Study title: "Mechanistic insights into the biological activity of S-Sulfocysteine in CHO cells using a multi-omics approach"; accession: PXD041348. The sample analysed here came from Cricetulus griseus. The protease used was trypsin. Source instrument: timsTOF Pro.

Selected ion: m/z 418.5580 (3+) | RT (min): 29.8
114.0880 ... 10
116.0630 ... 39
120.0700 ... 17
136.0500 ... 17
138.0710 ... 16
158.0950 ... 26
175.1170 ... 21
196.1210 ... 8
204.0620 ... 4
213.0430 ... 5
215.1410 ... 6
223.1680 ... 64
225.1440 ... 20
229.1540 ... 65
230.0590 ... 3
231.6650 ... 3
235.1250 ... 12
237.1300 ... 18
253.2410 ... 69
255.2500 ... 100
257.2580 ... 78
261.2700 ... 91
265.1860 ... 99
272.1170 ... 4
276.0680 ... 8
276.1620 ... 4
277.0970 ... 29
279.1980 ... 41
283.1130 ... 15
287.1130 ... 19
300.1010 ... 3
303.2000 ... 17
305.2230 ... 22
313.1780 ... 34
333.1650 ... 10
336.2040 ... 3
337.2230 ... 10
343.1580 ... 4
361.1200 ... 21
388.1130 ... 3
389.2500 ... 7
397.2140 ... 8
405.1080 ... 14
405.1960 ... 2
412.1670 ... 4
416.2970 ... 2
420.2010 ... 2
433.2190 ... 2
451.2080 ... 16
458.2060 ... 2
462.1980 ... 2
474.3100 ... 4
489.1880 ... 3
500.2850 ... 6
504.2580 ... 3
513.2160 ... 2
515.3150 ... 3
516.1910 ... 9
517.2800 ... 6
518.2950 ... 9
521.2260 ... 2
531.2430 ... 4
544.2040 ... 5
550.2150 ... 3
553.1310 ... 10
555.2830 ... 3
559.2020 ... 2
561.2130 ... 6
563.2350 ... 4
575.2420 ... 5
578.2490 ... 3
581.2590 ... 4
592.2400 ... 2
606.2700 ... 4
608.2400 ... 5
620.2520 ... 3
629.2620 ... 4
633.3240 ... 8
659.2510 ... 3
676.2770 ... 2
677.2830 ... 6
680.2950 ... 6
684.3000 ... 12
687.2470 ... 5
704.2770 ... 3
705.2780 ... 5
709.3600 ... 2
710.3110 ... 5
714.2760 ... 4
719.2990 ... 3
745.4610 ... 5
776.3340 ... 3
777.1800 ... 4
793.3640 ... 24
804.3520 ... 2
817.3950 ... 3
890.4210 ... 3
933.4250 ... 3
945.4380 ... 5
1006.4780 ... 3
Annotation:
mz,ion
175.12,y1
276.16,y2
389.25,y3
518.30,y4
633.32,y5
793.36,y6
433.22,b4++
158.10,y1-NH3
500.29,y4-H2O
776.33,y6-NH3
Possible identities: {"[+304.2071]-RC[+57.0215]DELTR": "90%"}
Formula: C44[13C]7H89N15[15N]2O17S
Calculated mass: 1252.6519 Da
Precursor mass error: +0.2 ppm
Cleavages seen: 6 of 6
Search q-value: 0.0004
Organism: Cricetulus griseus
Residues whose order the peaks leave open: none